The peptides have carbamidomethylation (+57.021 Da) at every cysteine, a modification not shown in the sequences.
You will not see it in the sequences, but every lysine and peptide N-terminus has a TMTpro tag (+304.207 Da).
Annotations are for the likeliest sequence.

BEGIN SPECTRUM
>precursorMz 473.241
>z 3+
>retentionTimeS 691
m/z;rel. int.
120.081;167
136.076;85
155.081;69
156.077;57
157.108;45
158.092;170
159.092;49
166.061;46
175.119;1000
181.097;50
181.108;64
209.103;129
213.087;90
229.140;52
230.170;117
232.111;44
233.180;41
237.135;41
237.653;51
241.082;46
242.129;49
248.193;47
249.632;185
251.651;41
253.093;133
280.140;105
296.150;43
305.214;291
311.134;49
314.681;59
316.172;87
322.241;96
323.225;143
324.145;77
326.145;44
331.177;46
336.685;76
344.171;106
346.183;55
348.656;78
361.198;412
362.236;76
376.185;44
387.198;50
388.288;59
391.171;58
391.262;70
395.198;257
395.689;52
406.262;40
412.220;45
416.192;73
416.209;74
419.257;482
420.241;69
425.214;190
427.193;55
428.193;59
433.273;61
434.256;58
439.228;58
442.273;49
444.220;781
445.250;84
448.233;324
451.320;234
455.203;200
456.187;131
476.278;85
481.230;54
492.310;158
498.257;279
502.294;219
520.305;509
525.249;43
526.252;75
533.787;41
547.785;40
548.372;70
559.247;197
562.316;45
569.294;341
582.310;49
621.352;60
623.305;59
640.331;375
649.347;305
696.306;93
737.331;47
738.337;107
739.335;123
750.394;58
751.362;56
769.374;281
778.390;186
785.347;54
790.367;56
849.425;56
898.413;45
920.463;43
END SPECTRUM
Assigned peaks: y1 +R = 175.12, y2 +W = 361.20, y3 +H = 498.26, y3 2+ = 249.63, y4 +A = 569.29, y5 +A = 640.33, y6 +E = 769.37, y7 +E = 898.41, b1 +N = 419.26, b2 +T = 520.31, b3 +E = 649.35, b4 +E = 778.39, b5 +A = 849.43, b6 +A = 920.46, y1-H2O = 157.11, y1-NH3 = 158.09, y2-NH3 = 344.17, y3-NH3 = 481.23, y5-NH3 = 623.31, y6-H2O = 751.36, y6-H2O 2+ = 376.19, b2-H2O = 502.29, a1 = 391.26, a2 = 492.31, a3 = 621.35, a4 = 750.39, internal AH-CO = 181.11, internal AH = 209.10, internal AAH = 280.14, internal HW-CO = 296.15, internal HW = 324.15, Imm-W = 159.09, cleaved tag = 305.21
First choice: NTEEAAHWR (firm)
Explained intensity: 51%; Bond coverage: 8 of 8; Species: Rattus norvegicus; Neutral mass: 1416.701 Da; Order not fixed by the main ion series: none

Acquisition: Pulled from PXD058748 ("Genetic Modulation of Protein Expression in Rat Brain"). Sample from Rattus norvegicus. Recorded for this sample: material: whole brain. Digestion was done with trypsin. Acquisition details: instrument Orbitrap Fusion, fragmentation HCD.